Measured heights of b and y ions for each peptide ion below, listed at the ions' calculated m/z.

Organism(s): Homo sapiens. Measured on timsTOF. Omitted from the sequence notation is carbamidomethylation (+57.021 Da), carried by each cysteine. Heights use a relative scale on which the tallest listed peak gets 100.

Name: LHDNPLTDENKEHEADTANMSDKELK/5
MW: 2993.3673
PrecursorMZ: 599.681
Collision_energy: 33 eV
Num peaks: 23
251.150 20 b2+
360.200 42 y6++
389.239 25 y3+
480.220 100 b4+
482.742 38 y8++
517.334 26 y4+
518.241 66 b9++
577.273 22 b5+
632.361 25 y5+
639.310 21 b11++
690.357 21 b6+
703.831 33 b12++
719.393 18 y6+
791.405 22 b7+
794.867 19 y14++
850.434 14 y7+
906.432 36 b8+
964.477 22 y8+
1015.956 46 b18++
1035.474 27 b9+
1102.492 30 y19++
1136.562 27 y10+
1251.589 12 y11+

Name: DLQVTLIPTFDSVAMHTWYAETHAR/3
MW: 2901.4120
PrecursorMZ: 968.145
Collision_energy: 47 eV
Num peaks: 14
229.118 93 b2+
357.177 40 b3+
456.245 47 b4+
484.263 63 y4+
557.293 19 b5+
670.377 35 b6+
684.342 15 y6+
783.461 52 b7+
847.406 51 y7+
1060.486 100 y18++
1134.533 61 y9+
1224.094 37 y21++
1473.669 17 y12+
1572.738 35 y13+

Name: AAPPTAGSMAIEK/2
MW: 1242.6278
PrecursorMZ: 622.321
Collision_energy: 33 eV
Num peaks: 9
566.293 59 b7+
591.317 15 y5+
678.349 80 y6+
735.371 53 y7+
806.408 100 y8+
855.403 89 b10+
907.455 65 y9+
968.487 28 b11+
1004.508 100 y10+

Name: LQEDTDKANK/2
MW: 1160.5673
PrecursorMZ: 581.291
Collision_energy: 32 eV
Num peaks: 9
460.288 55 y4+
486.219 44 b4+
575.315 43 y5+
587.267 100 b5+
676.362 54 y6+
791.389 75 y7+
901.426 40 b8+
920.432 95 y8+
1048.491 51 y9+